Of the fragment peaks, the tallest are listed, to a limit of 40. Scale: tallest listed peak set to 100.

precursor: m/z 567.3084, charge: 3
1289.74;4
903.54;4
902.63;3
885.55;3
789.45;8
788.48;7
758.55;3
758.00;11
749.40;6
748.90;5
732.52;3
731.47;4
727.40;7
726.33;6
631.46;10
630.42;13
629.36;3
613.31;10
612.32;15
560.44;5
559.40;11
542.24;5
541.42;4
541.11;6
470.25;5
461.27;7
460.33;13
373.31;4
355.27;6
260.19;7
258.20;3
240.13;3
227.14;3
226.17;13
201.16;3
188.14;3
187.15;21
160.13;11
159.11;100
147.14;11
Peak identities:
147.14  y1 +K
260.19  y2 +I
373.31  y3 +L
460.33  y4 +S
559.40  y5 +V
630.42  y6 +A
731.47  y7 +T
788.48  y8 +G
902.63  y9 +N
187.15  b2 +SV
727.40  b7
355.27  y3-H2O
885.55  y9-NH3
159.11  a2
560.44  y5 13C
Candidate: SVPKEDAANGTAVSLIK
P(correct): 0.99
Not ruled out: none
Modified residues: none | Mass error: -7.0 ppm | Residues the ladder does not order: S1-V2, P3-A7

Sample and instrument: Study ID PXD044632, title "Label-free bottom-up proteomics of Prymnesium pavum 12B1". Origin (species): Prymnesium parvum. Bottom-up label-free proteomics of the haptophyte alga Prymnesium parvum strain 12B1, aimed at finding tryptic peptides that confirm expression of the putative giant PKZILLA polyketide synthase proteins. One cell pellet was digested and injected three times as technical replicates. The sample: strain: 12B1; material: lyophilized cell pellet; extract: tryptic peptides (urea/SDS lysate). The protease here was trypsin. Instrument: Orbitrap Fusion (fragmentation by HCD). MS2 resolution: low (0.5 m/z tolerance).